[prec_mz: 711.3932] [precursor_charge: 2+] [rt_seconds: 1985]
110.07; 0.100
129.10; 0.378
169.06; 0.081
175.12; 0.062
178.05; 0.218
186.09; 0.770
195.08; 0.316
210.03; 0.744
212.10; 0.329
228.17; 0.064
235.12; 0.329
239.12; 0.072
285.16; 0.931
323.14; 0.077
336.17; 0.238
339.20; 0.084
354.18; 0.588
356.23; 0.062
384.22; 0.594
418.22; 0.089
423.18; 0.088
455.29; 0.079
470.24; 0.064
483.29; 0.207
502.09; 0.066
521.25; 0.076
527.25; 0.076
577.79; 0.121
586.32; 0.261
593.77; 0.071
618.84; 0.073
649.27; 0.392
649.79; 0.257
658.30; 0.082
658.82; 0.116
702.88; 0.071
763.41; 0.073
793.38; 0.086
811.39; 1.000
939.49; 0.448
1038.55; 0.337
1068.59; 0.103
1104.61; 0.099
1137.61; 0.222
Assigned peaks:
y3 +PHT	354.18
y8	811.39
y9 +K	939.49
y9++	470.24
y10 +V	1038.55
y11 +V	1137.61
y12++ +V	618.84
b2 +GQ	186.09
b3 +V	285.16
b4 +V	384.22
b5 +V	483.29
b11	1068.59
y2-H2O	239.12
y3-H2O	336.17
y8-H2O	793.38
b2-NH3	169.06
a4	356.23
prec-NH3++	702.88
internal-VK	228.17
internal-PH	235.12
H immonium	110.07
Peptide call: GQVVVKPGTTTPHT (90%)
Formula: C62H104N18O20; Calculated monoisotopic mass: 1420.7674 Da; Bonds covered: 6 of 13; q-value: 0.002; Source protein: Elongation factor Tu (tuf, A0A9R0NR97); Precursor neutral mass: 1420.772 Da; Stretches of unproven order: G1-Q2, P7-T11, P12-T14

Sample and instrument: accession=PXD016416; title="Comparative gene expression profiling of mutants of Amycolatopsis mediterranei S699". The biological material was derived from Amycolatopsis mediterranei S699. Experimental condition: material: cells. The proteins underwent trypsin digestion. Instrument = Q Exactive.